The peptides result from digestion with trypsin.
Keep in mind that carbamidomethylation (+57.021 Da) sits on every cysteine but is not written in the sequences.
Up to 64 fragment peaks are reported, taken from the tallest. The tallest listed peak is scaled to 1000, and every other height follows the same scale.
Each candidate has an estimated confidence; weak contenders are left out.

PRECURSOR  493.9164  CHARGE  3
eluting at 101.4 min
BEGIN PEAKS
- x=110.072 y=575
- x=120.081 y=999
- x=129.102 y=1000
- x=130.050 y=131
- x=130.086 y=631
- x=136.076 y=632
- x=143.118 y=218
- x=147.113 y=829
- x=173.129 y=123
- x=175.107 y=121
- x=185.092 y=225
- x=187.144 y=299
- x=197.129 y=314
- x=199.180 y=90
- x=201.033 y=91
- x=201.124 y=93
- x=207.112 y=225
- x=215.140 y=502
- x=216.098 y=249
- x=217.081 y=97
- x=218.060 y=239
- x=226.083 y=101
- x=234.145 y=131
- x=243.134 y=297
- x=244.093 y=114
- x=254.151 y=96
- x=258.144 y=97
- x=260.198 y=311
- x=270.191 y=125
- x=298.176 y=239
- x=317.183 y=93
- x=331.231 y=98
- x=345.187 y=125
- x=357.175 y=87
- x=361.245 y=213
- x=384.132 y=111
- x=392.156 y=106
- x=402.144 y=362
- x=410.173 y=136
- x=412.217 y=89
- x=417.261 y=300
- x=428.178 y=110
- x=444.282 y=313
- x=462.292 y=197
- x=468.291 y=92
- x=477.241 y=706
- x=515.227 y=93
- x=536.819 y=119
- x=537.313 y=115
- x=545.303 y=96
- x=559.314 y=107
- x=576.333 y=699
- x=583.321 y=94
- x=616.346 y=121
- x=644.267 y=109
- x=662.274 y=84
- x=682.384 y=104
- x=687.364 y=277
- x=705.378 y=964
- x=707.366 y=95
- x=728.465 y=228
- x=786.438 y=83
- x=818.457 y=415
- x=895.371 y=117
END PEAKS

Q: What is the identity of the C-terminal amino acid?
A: Lysine, i.e. K.

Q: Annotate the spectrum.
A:
147.113: y1
260.198: y2
361.245: y3
462.292: y4
576.333: y5
705.378: y6
818.457: y7
218.060: b2
662.274: b6
129.102: y1-18
130.086: y1-17
444.282: y4-18
559.314: y5-17
687.364: y6-18
402.144: b4-18
515.227: b5-18
644.267: b6-18
357.175: int IEN

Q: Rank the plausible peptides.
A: GCTTLEIENTTIK, 0.99

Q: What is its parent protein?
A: MBL fold hydrolase (BB451_05395, A0A0J8GWP2, Helicobacter pylori), residues 106 to 118 (other genes whose proteins hold it: 7).

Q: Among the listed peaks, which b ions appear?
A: b2 and b6.

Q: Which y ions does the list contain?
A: y1, y2, y3, y4, y5, y6 and y7.

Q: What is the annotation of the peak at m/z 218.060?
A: Peak at m/z 218.060, assigned b2: the first 2 residues (GC), charge 1+.